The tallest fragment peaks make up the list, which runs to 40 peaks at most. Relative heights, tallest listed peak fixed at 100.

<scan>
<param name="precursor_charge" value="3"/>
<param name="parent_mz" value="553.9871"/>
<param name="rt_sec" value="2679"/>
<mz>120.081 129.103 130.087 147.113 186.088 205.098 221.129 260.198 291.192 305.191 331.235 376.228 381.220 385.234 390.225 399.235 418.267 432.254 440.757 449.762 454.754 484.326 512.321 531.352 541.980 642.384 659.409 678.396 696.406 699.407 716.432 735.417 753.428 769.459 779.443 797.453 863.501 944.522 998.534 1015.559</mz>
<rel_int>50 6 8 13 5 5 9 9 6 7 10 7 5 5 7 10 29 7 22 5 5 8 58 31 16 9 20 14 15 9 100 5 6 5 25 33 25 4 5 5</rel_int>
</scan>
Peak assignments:
147.113  y_1
260.198  y_2
331.235  y_3
418.267  y_4
531.352  y_5
659.409  y_6
716.432  y_7
863.501  y_8
432.254  y_8²⁺
399.235  b_3
512.321  b_4
305.191  b_5²⁺
696.406  b_6
797.453  b_7
944.522  b_8
129.103  y_1-H2O
130.087  y_1-NH3
642.384  y_6-NH3
699.407  y_7-NH3
678.396  b_6-H2O
779.443  b_7-H2O
390.225  b_7-H2O²⁺
484.326  a_4
769.459  a_7
186.088  internal GQ
205.098  internal FG
120.081  immonium F
Call: LRELPSTFGQLSALK
Confidence: 0.99
Close rivals: -
Monoisotopic mass: 1658.9356 Da
Mass error: +2.4 ppm
Protein: Leucine-rich repeat-containing protein 57 (LRRC57, Q8N9N7)
Location: 97-111
Neutral mass: 1658.939 Da
Residues the ladder does not order: L1-E3

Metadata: The material is from Homo sapiens. The fragmentation method was HCD.